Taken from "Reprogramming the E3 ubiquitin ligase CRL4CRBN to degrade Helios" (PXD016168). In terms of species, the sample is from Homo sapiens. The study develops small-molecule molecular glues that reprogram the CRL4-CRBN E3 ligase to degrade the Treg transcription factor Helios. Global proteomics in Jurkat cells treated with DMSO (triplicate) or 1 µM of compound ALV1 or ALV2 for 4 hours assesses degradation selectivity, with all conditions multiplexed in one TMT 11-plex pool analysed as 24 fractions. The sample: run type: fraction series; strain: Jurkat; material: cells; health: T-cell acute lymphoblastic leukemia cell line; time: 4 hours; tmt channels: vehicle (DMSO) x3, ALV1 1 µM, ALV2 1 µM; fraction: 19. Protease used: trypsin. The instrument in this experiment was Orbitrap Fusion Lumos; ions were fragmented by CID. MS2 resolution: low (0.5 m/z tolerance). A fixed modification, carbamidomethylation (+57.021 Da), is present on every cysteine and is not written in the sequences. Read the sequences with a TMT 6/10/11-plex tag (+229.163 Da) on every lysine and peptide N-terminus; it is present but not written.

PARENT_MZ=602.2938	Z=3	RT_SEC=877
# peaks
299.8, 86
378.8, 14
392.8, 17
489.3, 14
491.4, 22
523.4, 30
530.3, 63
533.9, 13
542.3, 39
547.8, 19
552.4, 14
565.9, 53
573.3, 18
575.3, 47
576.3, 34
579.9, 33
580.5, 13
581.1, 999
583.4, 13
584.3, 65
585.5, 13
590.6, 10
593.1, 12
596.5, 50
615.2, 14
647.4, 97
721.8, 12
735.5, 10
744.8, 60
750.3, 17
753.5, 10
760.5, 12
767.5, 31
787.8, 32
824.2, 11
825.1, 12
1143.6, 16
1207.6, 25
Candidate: RPDGEM[Oxidation]NIASGCPR
Estimated probability: 99%
Other possibilities: none in contention
PTMs: oxidation on M6; Precursor mass error: +2.0 ppm; Share of listed intensity explained: 16%; Bond coverage: 3 of 13; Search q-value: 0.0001; Taxon: Homo sapiens; Residues whose order the peaks leave open: R1-D3, G4-N7, A9-R14
Fragment annotation: 299.8 b3^2; 523.4 b7^2; 579.9 b8^2; 596.5 precursor-H2O^3; 647.4 y6; 1207.6 y11